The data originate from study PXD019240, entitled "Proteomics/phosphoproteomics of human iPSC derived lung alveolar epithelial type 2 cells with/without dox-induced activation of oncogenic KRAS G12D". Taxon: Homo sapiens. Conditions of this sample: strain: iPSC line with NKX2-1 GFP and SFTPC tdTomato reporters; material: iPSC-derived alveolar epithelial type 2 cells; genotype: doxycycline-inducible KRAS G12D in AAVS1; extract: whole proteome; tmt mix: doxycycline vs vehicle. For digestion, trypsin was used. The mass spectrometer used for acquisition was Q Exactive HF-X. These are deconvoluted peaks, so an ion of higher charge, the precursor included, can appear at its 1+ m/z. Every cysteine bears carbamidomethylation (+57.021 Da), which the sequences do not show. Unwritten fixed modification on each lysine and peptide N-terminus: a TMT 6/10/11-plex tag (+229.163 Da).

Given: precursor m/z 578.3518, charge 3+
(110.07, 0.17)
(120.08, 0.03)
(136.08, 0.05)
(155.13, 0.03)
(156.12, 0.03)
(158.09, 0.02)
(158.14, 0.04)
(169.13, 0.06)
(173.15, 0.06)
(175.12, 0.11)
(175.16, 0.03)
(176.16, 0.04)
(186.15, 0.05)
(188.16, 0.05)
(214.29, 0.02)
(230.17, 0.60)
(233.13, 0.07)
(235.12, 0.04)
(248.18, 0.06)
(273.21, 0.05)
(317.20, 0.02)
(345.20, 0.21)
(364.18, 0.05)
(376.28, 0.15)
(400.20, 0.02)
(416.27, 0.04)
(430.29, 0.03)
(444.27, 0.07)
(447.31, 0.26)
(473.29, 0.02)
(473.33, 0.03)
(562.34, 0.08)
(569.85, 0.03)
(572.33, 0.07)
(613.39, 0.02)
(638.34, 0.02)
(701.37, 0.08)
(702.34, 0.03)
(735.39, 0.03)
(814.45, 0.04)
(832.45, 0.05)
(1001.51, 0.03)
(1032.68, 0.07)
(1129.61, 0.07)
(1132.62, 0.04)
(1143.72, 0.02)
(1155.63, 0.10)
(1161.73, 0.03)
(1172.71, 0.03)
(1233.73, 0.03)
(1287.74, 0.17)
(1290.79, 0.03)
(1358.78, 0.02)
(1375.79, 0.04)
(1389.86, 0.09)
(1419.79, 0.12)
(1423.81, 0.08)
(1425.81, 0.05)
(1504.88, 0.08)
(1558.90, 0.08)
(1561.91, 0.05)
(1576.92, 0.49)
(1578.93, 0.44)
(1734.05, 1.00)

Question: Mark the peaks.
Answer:
230.17	whole tag
447.31	y2
345.20	b1
376.28	y1
701.37	b4
562.34	y3
572.33	b3
1032.68	y5
444.27	b2
814.45	b5
416.27	a2
1161.73	y6
430.29	y2-NH3
317.20	a1
1143.72	y6-H2O

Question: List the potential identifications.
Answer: {"DVQELKDAK": 0.99}

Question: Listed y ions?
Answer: y1, y2, y3, y5 and y6.

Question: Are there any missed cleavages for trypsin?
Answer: 1, located after K6.